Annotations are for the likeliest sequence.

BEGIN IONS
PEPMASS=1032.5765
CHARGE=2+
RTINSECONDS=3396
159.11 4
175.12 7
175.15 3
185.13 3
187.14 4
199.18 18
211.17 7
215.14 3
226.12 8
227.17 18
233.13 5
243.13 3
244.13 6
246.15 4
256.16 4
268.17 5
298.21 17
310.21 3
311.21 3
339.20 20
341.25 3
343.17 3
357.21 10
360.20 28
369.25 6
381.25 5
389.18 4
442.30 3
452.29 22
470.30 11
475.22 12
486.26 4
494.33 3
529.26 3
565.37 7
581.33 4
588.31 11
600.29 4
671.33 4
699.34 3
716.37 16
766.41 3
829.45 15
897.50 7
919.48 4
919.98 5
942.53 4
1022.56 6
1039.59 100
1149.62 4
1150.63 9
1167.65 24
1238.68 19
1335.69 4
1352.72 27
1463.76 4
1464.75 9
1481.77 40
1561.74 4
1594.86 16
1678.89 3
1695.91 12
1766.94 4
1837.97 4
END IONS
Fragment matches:
m/z 1039.59: y9
m/z 1481.77: y13
m/z 360.20: y3
m/z 1352.72: y12
m/z 1167.65: y10
m/z 452.29: b5-H2O
m/z 339.20: internal QPI
m/z 1238.68: y11
m/z 227.17: b2
m/z 199.18: a2
m/z 298.21: b3
m/z 716.37: y6
m/z 1594.86: y14
m/z 829.45: y7
m/z 475.22: y4
m/z 1695.91: y15
m/z 588.31: y5
m/z 470.30: b5
m/z 357.21: internal IAAT
m/z 1464.75: y13-NH3
m/z 1150.63: y10-NH3
m/z 226.12: internal QP
m/z 565.37: b6-H2O
m/z 897.50: b9
m/z 175.12: y1
m/z 369.25: b4
m/z 244.13: internal AAT
m/z 1022.56: y9-NH3
m/z 919.98: y17++ M+1
m/z 1837.97: y17
m/z 1463.76: y13-H2O
m/z 187.14: internal TI-CO
m/z 1149.62: y10-H2O
m/z 1766.94: y16
m/z 919.48: y17++
m/z 942.53: y8
m/z 246.15: y2
m/z 256.16: internal IAA
m/z 442.30: a5
m/z 215.14: internal TI
m/z 1678.89: y15-NH3
m/z 699.34: y6-NH3
m/z 185.13: internal IA
m/z 243.13: internal IE
m/z 343.17: y3-NH3
m/z 341.25: a4
Interpretation: IIAATIENAQPILQIDNAR - very high
Mods: none; Precursor error: +0.5 ppm; Bonds covered: 17 of 18; From protein: Keratin, type I cytoskeletal 16 (KRT16, P08779); Taxon: Homo sapiens; Order not fixed by the main ion series: none

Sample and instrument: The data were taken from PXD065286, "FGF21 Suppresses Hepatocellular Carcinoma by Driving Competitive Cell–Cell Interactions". This sample is of Canis lupus familiaris origin. Sample details: strain: MDCK; material: cells; genotype: FLAG-tagged ASK1 stable expression with tetracycline-inducible Scrib shRNA; extract: biotin switch, anti-FLAG immunoprecipitation of ASK1, trypsin digest. The protein sample was treated with trypsin for digestion. MS used: Q Exactive.